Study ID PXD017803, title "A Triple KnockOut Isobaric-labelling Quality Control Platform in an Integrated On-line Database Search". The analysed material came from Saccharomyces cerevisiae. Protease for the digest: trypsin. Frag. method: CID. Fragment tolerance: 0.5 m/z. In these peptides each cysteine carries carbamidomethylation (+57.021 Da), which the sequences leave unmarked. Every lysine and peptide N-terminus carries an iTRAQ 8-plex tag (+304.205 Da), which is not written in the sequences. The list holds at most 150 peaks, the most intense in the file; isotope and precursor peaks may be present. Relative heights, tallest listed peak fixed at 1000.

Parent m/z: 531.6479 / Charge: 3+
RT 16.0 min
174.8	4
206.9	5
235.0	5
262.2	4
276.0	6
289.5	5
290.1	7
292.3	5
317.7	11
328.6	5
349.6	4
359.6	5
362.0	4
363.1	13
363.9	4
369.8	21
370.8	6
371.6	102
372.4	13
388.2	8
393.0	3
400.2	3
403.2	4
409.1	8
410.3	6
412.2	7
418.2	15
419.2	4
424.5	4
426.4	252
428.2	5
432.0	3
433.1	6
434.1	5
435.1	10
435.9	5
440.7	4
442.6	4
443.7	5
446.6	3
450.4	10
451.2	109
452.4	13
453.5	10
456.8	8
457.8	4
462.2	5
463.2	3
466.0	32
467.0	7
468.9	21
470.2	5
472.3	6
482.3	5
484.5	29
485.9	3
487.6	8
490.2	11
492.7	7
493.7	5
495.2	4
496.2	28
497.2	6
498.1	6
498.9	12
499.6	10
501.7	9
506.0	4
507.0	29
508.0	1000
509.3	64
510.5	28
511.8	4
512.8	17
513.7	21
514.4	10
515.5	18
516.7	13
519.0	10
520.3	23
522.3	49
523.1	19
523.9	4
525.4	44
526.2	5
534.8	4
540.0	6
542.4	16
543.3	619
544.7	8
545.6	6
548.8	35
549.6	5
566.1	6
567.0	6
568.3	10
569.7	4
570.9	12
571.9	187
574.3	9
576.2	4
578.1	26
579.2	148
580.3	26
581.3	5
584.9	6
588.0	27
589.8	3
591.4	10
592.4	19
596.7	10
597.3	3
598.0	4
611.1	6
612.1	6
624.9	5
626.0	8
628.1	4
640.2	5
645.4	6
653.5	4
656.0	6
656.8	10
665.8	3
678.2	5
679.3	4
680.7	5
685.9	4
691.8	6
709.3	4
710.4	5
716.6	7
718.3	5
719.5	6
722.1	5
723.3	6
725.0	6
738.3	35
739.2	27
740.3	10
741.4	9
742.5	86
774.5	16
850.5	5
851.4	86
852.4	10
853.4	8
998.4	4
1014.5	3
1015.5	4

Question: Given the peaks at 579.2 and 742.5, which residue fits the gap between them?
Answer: With a residue mass of 163.1, tyrosine (Y) matches the gap of 163.3.

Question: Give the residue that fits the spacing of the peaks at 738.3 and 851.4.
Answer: The difference is 113.1, which corresponds to leucine or isoleucine (L/I), residue mass 113.1.

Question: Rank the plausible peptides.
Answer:
1) TGQFIYAGK (0.99)

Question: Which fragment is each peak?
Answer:
b6++ or y2+	508.0
b7++	543.3
b5++	426.4
b8++	571.9
y3+	579.2
y1+	451.2
y4++	371.6
b5+	851.4
y4+	742.5
b4+	738.3
y3+ M+1	580.3
b4++	369.8
y1+ M+1	452.4
b5+ M+1	852.4

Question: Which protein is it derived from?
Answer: Large ribosomal subunit protein uL2B (RPL2B, P0CX46), residues 84 to 92.